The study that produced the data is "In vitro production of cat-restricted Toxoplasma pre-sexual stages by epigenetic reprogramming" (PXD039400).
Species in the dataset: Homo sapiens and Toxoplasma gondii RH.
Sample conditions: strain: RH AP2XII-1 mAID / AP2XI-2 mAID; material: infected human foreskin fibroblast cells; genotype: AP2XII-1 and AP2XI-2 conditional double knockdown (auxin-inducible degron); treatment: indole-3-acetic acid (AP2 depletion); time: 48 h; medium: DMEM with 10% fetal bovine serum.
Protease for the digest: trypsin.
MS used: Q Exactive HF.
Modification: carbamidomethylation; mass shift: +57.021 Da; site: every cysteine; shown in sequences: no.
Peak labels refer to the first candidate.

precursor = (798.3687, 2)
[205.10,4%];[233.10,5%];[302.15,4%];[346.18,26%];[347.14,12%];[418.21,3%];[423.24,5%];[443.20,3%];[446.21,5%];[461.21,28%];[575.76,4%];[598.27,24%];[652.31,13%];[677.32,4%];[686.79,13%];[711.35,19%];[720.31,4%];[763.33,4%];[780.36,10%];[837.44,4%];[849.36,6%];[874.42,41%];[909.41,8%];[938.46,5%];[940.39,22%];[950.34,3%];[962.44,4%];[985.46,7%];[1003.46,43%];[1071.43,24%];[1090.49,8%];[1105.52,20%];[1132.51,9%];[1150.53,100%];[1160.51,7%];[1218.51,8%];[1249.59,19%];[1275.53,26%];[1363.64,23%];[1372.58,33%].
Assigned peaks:
mz,ion
346.18,y4+
461.21,y5+ +N[+0.9840]
598.27,y6+ +H
711.35,y7+ +I
874.42,y8+ +Y
1003.46,y9+ +E
1150.53,y10+ +F
575.76,y10++
1249.59,y11+ +V
1363.64,y12+ +N
233.10,b2+ +TM
347.14,b3+ +N
446.21,b4+ +V
985.46,y9-H2O+
205.10,a2+
418.21,a4+
ID: TMNVFEYIHN[+0.9840]GGGR (prob. 0.99)
Modifications: deamidation on N10; Intensity explained: 60%; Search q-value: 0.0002; Protein match: Hyaluronan/mRNA-binding family protein (BN1205_058780, A0A0F7UUM4); Measured neutral mass: 1594.723 Da; Order not shown by the fragments: T1-M2, G11-R14